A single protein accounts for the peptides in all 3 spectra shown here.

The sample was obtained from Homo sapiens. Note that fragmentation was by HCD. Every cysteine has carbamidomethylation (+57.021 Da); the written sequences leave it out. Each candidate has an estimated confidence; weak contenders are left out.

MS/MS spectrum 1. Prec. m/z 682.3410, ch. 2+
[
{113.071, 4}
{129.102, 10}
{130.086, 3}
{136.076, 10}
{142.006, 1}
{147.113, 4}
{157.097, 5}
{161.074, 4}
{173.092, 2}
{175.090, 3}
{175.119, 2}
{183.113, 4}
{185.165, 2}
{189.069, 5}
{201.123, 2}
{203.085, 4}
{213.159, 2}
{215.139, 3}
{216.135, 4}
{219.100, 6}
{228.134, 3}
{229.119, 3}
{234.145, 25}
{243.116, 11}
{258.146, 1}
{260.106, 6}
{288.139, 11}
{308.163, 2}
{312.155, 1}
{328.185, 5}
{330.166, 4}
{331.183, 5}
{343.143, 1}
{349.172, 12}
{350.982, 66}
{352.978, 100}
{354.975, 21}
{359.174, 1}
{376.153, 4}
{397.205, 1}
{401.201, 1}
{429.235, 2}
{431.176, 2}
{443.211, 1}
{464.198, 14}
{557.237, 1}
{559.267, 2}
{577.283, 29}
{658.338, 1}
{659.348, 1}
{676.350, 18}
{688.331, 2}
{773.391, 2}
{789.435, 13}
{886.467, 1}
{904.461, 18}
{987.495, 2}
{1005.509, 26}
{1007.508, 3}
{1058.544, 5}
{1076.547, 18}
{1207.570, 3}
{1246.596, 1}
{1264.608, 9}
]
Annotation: y1+ (147.113), y2+ (234.145), y3+ (349.172), y4+ (464.198), y5+ (577.283), y6+ (676.350), y7+ (789.435), y8+ (904.461), y9+ (1005.509), y10+ (1076.547), y12+ (1264.608), b2+ (157.097), b3+ (288.139), b4+ (359.174), b7+ (688.331), y1-NH3+ (130.086), y2-H2O+ (216.135), y5-H2O+ (559.267), y6-H2O+ (658.338), y6-NH3++ (330.166), y9-H2O+ (987.495), y10-H2O+ (1058.544), y12-H2O+ (1246.596), b6-H2O+ (557.237), a2+ (129.102), internal GM-CO (161.074), internal AT (173.092), internal MA-CO (175.090), internal LV-CO (185.165), internal GM (189.069), internal DL-CO (201.123), internal MA (203.085), internal LV (213.159), internal DL (229.119), internal GMA (260.106), internal DLV (328.185), internal ATDL (401.201), internal TDLV (429.235), internal LDDS (431.176), internal VLDD (443.211)
Proposed sequence: VGMATDLVLDDSK - 0.99

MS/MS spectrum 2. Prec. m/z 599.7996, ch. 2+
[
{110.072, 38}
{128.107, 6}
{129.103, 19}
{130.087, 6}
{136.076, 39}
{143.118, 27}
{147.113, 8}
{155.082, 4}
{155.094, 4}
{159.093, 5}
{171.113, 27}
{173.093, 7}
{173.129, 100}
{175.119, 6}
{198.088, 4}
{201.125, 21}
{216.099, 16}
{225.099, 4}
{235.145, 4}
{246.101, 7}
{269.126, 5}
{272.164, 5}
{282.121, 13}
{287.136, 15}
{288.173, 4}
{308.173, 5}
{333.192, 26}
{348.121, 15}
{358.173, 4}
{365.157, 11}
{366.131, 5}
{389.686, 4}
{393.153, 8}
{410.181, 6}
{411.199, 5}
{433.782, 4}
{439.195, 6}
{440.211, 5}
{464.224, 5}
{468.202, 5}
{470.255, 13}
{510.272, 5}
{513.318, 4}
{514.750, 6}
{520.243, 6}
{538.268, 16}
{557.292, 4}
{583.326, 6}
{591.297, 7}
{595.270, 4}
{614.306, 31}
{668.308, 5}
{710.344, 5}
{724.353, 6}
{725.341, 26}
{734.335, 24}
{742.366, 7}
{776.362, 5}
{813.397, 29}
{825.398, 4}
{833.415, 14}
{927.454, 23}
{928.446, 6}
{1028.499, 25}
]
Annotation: y1+ (147.113), y2+ (333.192), y3+ (470.255), y4+ (557.292), y5+ (614.306), y6+ (742.366), y7+ (813.397), y8+ (927.454), y8++ (464.224), y9+ (1028.499), y9++ (514.750), b2+ (171.113), b3+ (272.164), y1-H2O+ (129.103), y1-NH3+ (130.087), y6-H2O+ (724.353), y6-NH3+ (725.341), b5-NH3+ (440.211), a2+ (143.118), precursor-NH3++ (591.297), internal AT-H2O (155.082), internal AT (173.093), internal TN-H2O (198.088), internal TN (216.099), internal SH (225.099), internal ATN-H2O (269.126), internal GSH (282.121), internal ATN (287.136), internal ATNA (358.173), internal QGSH (410.181), internal GSHW (468.202), immonium H (110.072), immonium W (159.093)
Proposed sequence: VATNAQGSHWK - 0.99

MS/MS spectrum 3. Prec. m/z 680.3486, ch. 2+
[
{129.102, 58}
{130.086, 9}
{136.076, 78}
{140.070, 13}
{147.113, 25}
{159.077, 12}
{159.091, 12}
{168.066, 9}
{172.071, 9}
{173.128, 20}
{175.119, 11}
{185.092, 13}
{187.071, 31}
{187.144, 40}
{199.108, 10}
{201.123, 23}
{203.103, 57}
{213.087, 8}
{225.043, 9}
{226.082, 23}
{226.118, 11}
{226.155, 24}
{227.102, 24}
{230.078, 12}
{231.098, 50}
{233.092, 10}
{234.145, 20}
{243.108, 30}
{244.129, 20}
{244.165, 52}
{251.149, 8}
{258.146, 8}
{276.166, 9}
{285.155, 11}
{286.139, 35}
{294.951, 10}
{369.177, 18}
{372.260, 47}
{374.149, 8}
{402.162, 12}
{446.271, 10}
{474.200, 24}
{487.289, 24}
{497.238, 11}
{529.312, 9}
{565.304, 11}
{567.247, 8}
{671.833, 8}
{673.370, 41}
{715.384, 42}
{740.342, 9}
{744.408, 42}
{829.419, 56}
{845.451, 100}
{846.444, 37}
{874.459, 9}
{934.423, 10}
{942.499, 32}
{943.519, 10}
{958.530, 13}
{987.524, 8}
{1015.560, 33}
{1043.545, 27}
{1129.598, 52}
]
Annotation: y1+ (147.113), y2+ (244.165), y3+ (372.260), y4+ (487.289), y5+ (673.370), y6+ (744.408), y7+ (845.451), y8+ (958.530), y9+ (1015.560), y10+ (1129.598), y10++ (565.304), b2+ (231.098), b4+ (402.162), y1-H2O+ (129.102), y1-NH3+ (130.086), y2-H2O+ (226.155), b2-H2O+ (213.087), b5-H2O+ (497.238), a2+ (203.103), precursor-NH3++ (671.833), internal NGL (285.155), internal TAWD (474.200), immonium W (159.091)
Proposed sequence: TENGLTAWDKPK - 0.99

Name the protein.
Thyroid hormone receptor beta (THRB, P10828).

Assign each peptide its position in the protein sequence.
TENGLTAWDKPK (7-18), VGMATDLVLDDSK (172-184), VATNAQGSHWK (230-240).

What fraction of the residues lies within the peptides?
Together they cover 36 out of 461 residues (8%).